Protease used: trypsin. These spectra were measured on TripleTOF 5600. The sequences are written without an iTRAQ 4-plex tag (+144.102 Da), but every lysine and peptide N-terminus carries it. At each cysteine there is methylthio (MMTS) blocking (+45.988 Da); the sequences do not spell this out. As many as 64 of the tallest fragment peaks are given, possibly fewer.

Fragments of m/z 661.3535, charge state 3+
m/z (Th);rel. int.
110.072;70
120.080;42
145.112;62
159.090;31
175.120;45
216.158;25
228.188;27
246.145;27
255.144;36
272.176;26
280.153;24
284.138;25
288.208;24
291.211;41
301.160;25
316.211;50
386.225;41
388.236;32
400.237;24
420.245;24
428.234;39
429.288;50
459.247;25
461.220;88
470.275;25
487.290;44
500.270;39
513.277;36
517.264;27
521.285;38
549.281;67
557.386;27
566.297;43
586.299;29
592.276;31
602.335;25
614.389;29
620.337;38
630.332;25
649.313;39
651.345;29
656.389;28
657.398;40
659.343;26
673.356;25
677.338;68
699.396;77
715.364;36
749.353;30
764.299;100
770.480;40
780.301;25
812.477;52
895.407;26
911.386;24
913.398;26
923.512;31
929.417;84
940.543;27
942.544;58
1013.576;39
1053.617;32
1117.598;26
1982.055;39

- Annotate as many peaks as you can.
  b7 at 929.417, y5 at 699.396, immonium H at 110.072, b5 at 677.338, b4 at 549.281, y6 at 812.477, y1 at 175.120, immonium F at 120.080, precursor at 1982.055, a4 at 521.285, y2-NH3 at 255.144, y8 at 1053.617, immonium W at 159.090, y7-NH3 at 923.512, y7 at 940.543, y2 at 272.176, y3 at 400.237

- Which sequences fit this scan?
  AFGEQHDLQIWLQPR
ID confidence: near certain, 99%

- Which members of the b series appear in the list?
  b4, b5 and b7.

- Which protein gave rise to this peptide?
  23S rRNA (uracil(1939)-C(5))-methyltransferase RlmD (rlmD, B5EPA4), residues 223 to 237.

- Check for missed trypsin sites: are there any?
  No missed sites.

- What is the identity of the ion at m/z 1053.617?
  m/z 1053.617 is assigned as y8, that is, the last 8 residues (LQIWLQPR), charge 1+.